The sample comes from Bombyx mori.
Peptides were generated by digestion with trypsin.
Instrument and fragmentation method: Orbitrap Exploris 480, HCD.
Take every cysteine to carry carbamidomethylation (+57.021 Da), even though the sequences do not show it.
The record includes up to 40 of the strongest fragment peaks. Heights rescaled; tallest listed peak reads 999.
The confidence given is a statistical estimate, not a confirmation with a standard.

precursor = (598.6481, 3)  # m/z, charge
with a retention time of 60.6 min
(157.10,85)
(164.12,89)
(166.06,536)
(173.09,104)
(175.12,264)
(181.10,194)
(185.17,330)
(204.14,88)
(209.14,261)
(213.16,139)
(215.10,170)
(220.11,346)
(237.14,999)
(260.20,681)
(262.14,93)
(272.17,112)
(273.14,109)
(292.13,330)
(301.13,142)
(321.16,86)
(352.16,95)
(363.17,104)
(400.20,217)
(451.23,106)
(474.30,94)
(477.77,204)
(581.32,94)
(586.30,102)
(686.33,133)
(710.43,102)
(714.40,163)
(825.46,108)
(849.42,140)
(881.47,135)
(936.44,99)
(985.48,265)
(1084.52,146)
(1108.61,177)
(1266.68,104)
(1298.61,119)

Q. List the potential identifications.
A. VHYQASPSVDHVVDLK (prob. 0.99)

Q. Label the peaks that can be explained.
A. a2 209.14, b2 237.14, y2 260.20, int VDH 352.16, int YQA 363.17, b3 400.20, int VDHV 451.23, y4 474.30, b6 686.33, y7 825.46, b10 1084.52, y10 1108.61, y12 1266.68

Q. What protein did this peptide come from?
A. Ig-like domain-containing protein (A0A8R2LZ63), residues 112 to 127.

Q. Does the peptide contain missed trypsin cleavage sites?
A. Zero missed sites.